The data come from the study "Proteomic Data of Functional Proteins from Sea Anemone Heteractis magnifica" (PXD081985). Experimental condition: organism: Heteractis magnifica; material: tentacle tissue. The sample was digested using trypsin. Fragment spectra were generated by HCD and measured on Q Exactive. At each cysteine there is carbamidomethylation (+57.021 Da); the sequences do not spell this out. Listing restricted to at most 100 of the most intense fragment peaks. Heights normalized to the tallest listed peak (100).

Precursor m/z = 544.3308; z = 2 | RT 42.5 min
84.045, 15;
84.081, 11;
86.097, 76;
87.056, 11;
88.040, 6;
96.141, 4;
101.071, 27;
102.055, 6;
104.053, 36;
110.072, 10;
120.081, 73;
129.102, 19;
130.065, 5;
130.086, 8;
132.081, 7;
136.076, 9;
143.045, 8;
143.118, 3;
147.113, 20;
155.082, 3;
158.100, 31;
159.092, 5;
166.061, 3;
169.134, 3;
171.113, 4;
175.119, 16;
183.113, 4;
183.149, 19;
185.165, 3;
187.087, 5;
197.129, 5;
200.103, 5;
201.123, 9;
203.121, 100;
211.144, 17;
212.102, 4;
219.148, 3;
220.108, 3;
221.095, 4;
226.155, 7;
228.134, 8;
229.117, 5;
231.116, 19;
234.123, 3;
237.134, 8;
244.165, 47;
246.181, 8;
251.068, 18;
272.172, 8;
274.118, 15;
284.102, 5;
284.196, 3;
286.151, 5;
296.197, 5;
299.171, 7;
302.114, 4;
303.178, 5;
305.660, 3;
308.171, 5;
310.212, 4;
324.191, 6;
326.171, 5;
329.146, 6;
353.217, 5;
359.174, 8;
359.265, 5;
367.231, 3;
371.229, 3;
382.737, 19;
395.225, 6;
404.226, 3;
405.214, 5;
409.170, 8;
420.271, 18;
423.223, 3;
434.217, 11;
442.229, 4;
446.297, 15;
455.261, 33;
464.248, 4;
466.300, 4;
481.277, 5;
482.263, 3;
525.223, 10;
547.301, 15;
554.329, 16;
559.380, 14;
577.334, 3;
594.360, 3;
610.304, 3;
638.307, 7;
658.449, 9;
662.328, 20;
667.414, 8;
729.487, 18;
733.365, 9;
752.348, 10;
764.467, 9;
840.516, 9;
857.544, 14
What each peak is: 147.113: y1 +K | 246.181: y2 +V | 359.265: y3 +L | 446.297: y4 +S | 559.380: y5 +L | 658.449: y6 +V | 729.487: y7 +A | 857.544: y8 +Q | 231.116: b2 +MV | 359.174: b3 +Q | 129.102: y1-H2O | 130.086: y1-NH3 | 840.516: y8-NH3 | 420.271: y8-H2O 2+ | 203.121: a2 | 284.196: AVL internal | 299.171: VQA internal | 371.229: AVLS internal | 84.045: imm Q-NH3 | 84.081: imm K-NH3 | 86.097: imm L/I | 101.071: imm Q | 104.053: imm M
Ranked matches:
#1 MVQAVLSLVK [99%]
Calculated monoisotopic mass: 1086.6471 Da
Bonds covered: 8 of 9
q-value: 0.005
Measured neutral mass: 1086.647 Da